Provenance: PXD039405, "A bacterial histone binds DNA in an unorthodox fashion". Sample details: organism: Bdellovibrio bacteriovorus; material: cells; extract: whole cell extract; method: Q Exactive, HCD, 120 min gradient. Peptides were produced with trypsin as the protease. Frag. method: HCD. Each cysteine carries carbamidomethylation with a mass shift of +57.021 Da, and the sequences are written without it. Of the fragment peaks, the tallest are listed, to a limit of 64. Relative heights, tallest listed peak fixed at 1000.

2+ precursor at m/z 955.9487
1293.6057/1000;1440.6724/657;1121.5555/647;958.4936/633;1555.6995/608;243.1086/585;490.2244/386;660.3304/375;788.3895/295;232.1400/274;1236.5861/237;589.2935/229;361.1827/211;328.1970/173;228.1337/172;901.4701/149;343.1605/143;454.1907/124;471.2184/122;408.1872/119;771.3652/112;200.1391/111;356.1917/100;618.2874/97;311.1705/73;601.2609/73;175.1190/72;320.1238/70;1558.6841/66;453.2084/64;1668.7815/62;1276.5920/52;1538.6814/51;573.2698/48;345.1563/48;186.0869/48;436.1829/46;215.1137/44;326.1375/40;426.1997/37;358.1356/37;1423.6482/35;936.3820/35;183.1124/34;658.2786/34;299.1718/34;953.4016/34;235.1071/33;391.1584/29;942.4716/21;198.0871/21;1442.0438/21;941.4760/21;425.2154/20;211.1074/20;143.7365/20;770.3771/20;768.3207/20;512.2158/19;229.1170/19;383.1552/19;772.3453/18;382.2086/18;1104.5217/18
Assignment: GANLDFGDYGLQAVEEGR
Confidence: 99%
PTMs: none | Formula: C82H123N23O30 | Calculated monoisotopic mass: 1909.8806 Da | Precursor mass error: +1.2 ppm | Backbone bonds with an ion: 15 of 17 | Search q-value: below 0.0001 | Taxon: Bdellovibrio bacteriovorus | Order not shown by the fragments: G1-N3
Marked peaks:
  175.12 y1 +R
  232.14 y2 +G
  361.18 y3 +E
  490.22 y4 +E
  589.29 y5 +V
  660.33 y6 +A
  788.39 y7 +Q
  901.47 y8 +L
  958.49 y9 +G
  1121.56 y10 +Y
  1236.59 y11 +D
  1293.61 y12 +G
  1440.67 y13 +F
  1555.70 y14 +D
  1668.78 y15 +L
  243.11 b3 +GAN
  356.19 b4 +L
  471.22 b5 +D
  618.29 b6 +F
  953.40 b9 +GDY
  770.38 y7-H2O
  771.37 y7-NH3
  941.48 y9-NH3
  1104.52 y10-NH3
  1423.65 y13-NH3
  1538.68 y14-NH3
  453.21 b5-H2O
  454.19 b5-NH3
  601.26 b6-NH3
  658.28 b7-NH3
  215.11 a3
  328.20 a4
  186.09 int AN
  200.14 int NL-CO
  228.13 int NL
  229.12 int LD
  299.17 int ANL
  320.12 int DFG
  343.16 int NLD
  942.47 y9-NH3 M+1